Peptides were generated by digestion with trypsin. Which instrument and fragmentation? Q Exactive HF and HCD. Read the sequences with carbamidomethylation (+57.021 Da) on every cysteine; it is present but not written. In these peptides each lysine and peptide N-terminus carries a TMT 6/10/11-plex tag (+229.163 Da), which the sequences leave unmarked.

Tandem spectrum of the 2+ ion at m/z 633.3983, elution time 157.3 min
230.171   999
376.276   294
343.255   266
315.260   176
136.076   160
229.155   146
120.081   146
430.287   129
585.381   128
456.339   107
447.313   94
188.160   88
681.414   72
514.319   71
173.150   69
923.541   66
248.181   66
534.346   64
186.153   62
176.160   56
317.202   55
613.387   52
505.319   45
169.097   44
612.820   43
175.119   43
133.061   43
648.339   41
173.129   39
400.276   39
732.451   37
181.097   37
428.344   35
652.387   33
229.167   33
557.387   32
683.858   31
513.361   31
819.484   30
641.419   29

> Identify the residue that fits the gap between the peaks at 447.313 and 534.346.
gap=87.033; residue=serine (S); residue mass=87.032

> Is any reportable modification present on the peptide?
No reportable modification.

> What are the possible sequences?
LLEFSAK
Posterior probability: 99%

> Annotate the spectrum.
* 230.17 = intact tag
* 376.28 = y1
* 343.26 = b1
* 315.26 = a1
* 120.08 = Imm-F
* 430.29 = y2-NH3
* 585.38 = b3
* 456.34 = b2
* 447.31 = y2
* 681.41 = y4
* 923.54 = y6
* 534.35 = y3
* 732.45 = b4
* 428.34 = a2
* 557.39 = a3
* 819.48 = b5

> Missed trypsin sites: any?
No missed sites.

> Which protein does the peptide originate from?
Phospholipase A-2-activating protein (EMIHUDRAFT_448870, R1DWQ3), residues 524 to 530.

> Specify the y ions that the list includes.
y1, y2, y3, y4 and y6.